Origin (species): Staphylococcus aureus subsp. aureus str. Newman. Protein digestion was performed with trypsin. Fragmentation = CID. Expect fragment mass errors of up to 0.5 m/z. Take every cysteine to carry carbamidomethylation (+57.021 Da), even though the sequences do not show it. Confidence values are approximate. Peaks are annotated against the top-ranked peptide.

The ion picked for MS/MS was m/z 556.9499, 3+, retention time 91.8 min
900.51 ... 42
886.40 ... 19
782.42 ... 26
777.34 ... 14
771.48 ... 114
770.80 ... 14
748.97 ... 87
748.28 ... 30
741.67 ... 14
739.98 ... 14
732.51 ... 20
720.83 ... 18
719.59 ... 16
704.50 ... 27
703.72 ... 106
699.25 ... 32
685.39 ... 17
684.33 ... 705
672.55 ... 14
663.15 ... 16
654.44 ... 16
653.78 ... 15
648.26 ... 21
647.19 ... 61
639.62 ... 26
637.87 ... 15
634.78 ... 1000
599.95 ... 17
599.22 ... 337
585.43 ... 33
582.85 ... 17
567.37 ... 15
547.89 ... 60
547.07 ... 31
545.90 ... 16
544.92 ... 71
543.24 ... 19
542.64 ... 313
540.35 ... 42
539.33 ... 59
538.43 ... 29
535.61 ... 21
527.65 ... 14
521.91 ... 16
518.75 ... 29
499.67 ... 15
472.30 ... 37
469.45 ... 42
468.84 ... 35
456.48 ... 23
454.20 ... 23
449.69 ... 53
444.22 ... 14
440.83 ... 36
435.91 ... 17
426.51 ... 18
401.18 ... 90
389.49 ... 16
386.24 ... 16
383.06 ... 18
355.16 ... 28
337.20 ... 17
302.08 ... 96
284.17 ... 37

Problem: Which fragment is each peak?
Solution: b3 or y2 (302.08), b4 (401.18), b8++ (449.69), b5-H2O (454.20), y7++ (469.45), b5 (472.30), y8++ (542.64), b6 (585.43), y9++ (599.22), y10++ (634.78), b12++ or y11++ (684.33), b7 (732.51), y12++ or b13-H2O++ (748.97), y6 (771.48)

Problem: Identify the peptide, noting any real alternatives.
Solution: DGEVALFR[Label:13C(6)15N(4)]PEENFK[Label:13C(6)15N(2)] (prob. 99%)

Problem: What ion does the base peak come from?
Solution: m/z: 634.78 | Ion: y10++ | Description: the last 10 residues (ALFRPEENFK), charge 2+